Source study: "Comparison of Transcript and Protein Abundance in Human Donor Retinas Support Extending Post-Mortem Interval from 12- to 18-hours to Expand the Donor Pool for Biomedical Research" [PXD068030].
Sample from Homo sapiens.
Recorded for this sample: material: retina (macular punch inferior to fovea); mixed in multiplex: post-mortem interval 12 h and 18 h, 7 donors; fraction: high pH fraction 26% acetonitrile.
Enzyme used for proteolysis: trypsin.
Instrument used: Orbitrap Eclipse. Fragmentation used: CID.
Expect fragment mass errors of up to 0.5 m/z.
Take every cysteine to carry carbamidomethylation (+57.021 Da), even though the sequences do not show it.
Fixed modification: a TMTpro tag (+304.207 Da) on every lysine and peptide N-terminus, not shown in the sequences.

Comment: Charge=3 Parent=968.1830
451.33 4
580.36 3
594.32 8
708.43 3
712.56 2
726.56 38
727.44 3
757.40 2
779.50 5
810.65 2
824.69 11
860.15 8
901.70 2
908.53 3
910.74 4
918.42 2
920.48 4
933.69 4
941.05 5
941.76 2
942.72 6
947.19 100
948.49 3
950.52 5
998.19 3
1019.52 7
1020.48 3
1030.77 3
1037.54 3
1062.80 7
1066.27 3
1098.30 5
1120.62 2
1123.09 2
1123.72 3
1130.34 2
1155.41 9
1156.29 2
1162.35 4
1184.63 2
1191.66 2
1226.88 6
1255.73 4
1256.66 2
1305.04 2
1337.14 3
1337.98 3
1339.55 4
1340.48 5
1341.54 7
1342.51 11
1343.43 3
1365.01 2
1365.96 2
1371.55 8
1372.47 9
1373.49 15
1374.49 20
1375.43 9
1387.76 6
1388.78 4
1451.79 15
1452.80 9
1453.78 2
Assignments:
y10²⁺ or b7²⁺: 726.56
y10 or b7: 1451.79
b9²⁺: 824.69
y14²⁺: 1155.41
b10²⁺: 860.15
b3: 594.32
b13²⁺: 1062.80
y11²⁺: 942.72
y4: 779.50
b14²⁺: 1098.30
b5: 920.48
y8: 1255.73
b15²⁺: 1162.35
b12²⁺: 998.19
y5: 908.53
y2: 580.36
y3: 708.43
y6: 1037.54
y8 13C: 1256.66
b4: 757.40
y7: 1184.63
Sequence: SSDYYVKPVAM[Oxidation]EEAQEK
Confidence: 99%
Runners-up: none
Modifications: oxidation on M11 | Molecular formula: C110[13C]21H207N23[15N]6O41S | Theoretical neutral mass: 2901.5252 Da | Intensity explained: 33% | Protein: S-arrestin (SAG, P10523) | Taxon: Homo sapiens | Termini: one end was not made by the enzyme